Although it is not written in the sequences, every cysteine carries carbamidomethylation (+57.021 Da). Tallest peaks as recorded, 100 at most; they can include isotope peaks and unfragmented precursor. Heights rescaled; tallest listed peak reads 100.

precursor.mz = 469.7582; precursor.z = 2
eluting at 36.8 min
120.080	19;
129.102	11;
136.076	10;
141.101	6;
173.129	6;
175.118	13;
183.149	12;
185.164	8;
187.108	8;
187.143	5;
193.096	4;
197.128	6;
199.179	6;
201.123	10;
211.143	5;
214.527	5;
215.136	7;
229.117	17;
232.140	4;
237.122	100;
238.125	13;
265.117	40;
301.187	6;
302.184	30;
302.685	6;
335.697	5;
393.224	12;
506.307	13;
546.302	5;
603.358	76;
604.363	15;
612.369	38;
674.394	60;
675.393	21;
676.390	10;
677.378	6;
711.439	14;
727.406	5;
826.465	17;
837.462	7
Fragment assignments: 175.118 [y1 +R], 393.224 [y3 +AF], 506.307 [y4 +I], 603.358 [y5 +P], 302.184 [y5^2], 674.394 [y6 +A], 837.462 [y7 +Y], 265.117 [b2 +TY], 237.122 [a2], 183.149 [internal PI-CO], 211.143 [internal PI], 120.080 [imm(F)], 136.076 [imm(Y)], 238.125 [a2 isotope], 302.685 [y5^2 isotope], 604.363 [y5 isotope], 675.393 [y6 isotope], 676.390 [y6 2nd isotope]
Ranking:
1. TYAPIAFR | 99%
Modifications: none
Elemental formula: C45H67N11O11
Error: -0.3 ppm
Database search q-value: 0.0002
Species: Caenorhabditis elegans
Measured neutral mass: 937.502 Da

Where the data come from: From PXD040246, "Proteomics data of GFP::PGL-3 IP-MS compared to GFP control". The sample was obtained from Caenorhabditis elegans. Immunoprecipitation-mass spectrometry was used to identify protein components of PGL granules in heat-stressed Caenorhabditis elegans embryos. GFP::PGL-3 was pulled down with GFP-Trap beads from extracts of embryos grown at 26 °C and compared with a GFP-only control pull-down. Sample details: material: embryos; treatment: heat stress (26 °C); extract: GFP-Trap immunoprecipitation. Digestion protease: trypsin. These are HCD spectra acquired on Orbitrap Exploris 480.